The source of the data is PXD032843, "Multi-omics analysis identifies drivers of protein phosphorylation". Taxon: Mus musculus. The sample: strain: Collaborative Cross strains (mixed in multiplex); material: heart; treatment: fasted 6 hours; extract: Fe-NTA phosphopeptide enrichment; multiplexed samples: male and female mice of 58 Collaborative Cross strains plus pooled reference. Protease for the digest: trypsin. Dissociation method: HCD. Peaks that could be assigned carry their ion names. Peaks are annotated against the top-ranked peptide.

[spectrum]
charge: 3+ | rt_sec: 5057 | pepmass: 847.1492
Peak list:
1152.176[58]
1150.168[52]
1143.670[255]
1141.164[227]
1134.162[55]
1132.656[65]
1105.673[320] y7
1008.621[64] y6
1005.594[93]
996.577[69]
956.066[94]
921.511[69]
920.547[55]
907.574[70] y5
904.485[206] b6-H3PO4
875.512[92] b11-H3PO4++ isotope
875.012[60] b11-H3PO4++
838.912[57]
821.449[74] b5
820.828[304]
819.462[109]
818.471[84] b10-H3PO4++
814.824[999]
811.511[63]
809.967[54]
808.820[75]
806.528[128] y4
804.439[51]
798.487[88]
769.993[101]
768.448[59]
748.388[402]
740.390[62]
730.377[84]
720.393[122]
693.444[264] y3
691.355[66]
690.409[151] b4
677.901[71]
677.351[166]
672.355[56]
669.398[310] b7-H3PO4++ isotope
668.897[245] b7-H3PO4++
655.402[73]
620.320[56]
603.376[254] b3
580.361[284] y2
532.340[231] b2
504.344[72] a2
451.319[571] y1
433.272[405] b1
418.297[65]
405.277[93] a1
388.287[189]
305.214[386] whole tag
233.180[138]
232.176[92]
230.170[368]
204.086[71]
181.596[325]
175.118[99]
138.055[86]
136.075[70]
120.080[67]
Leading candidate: [TMTpro]-QVASMT[Phospho]K[TMTpro]PTTIIEK[TMTpro]
Reliability: 0.98
Alternatives: none in contention
Mods: a TMTpro tag on the N-terminus, phosphorylation on T6, a TMTpro tag on K7 and a TMTpro tag on K14 | Calculated mass: 2538.4314 Da | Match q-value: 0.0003 | Protein: Fatty acid-binding protein, heart (Fabp3, P11404) | Residues: 32-45 | Taxon: Mus musculus | Measured neutral mass: 2538.426 Da | Order not shown by the fragments: T6-K7